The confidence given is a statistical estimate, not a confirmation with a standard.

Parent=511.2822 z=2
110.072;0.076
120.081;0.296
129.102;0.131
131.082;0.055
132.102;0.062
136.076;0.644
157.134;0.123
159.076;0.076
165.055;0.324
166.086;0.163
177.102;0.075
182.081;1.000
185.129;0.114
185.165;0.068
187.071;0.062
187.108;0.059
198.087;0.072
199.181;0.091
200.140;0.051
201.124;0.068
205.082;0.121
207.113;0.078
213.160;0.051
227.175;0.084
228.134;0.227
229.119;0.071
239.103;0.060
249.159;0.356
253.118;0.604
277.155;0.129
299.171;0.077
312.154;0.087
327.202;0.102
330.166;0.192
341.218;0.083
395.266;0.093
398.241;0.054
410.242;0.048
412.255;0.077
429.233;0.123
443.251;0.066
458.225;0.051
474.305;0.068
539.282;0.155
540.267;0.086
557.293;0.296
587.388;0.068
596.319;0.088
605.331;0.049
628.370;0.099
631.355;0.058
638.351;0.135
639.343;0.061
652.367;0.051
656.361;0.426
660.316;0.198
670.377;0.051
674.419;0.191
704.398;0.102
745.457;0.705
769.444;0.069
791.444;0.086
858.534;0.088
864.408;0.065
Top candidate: VQVTEVIAY, high
PTMs: none
Molecular formula: C47H76N10O15
Calculated mass: 1020.5492 Da
Share of listed intensity explained: 51%
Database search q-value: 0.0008
Neutral mass: 1020.550 Da
Peak identities:
136.076  Y immonium
157.134  internal IA-CO
182.081  y1
185.129  internal IA
185.165  internal VI-CO
200.140  a2
201.124  internal VT
213.160  internal VI
228.134  b2
229.119  internal EV
253.118  y2
312.154  internal VTE-H2O
327.202  b3
330.166  internal VTE
410.242  b4-H2O
429.233  internal VTEV
443.251  internal TEVI
458.225  internal QVTE
539.282  b5-H2O
540.267  b5-NH3
557.293  b5
628.370  a6
638.351  b6-H2O
656.361  b6
769.444  b7

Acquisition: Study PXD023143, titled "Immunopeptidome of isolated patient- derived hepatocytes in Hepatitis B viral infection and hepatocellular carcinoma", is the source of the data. Sample species: Homo sapiens. Recorded for this sample: extract: HLA-I bound peptides (immunoprecipitation). Measurement was carried out with no protease digestion. Which instrument and fragmentation? Orbitrap Fusion Lumos and HCD.